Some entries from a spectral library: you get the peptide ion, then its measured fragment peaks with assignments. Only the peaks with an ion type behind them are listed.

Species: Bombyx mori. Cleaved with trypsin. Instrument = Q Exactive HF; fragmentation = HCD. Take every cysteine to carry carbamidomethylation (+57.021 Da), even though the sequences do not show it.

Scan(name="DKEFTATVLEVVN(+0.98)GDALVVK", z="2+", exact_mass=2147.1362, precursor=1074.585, peaks=[(120.081, 69, "immonium F"), (129.103, 100, "y1-H2O"), (130.087, 31, "y1-NH3"), (147.114, 53, "y1"), (226.120, 39, "b2-H2O"), (244.130, 23, "b2"), (246.182, 33, "y2"), (345.252, 20, "y3"), (355.164, 21, "b3-H2O"), (373.173, 27, "b3"), (529.373, 31, "y5"), (701.424, 54, "y7"), (816.451, 81, "y8"), (874.442, 22, "b8-H2O"), (892.447, 30, "b8"), (915.524, 40, "y9"), (1014.593, 27, "y10"), (1256.718, 46, "y12")])
Confidence: 0.99